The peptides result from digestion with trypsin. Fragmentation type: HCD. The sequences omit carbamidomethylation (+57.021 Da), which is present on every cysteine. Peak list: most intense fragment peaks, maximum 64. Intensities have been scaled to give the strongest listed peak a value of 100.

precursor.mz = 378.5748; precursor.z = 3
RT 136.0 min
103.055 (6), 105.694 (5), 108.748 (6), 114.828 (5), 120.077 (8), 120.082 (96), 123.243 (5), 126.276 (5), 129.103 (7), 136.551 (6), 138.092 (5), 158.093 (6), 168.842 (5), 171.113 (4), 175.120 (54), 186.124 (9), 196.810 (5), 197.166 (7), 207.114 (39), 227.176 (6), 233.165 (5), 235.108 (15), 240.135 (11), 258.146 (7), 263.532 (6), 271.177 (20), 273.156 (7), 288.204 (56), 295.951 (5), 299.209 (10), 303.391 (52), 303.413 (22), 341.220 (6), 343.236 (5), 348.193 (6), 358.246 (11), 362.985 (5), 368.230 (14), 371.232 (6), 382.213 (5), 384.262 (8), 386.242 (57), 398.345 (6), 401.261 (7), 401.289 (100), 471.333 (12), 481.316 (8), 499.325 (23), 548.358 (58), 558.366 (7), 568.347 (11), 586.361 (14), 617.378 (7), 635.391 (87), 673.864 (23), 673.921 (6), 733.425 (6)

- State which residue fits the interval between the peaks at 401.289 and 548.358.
  Spacing 147.069 -> phenylalanine (F), residue mass 147.068.

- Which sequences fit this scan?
  1. KGSLLSFLLR	0.99

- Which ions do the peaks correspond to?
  [(175.12, "y1"), (288.20, "y2"), (401.29, "y3"), (548.36, "y4"), (635.39, "y5"), (186.12, "b2"), (273.16, "b3"), (386.24, "b4"), (499.33, "b5"), (586.36, "b6"), (733.43, "b7"), (158.09, "y1-NH3"), (271.18, "y2-NH3"), (384.26, "y3-NH3"), (617.38, "y5-H2O"), (368.23, "b4-H2O"), (481.32, "b5-H2O"), (568.35, "b6-H2O"), (358.25, "a4"), (471.33, "a5"), (558.37, "a6"), (207.11, "int SF-CO"), (227.18, "int LL"), (235.11, "int SF"), (240.14, "int GSL-H2O"), (258.15, "int GSL"), (348.19, "int LSF"), (371.23, "int GSLL"), (120.08, "immonium F")]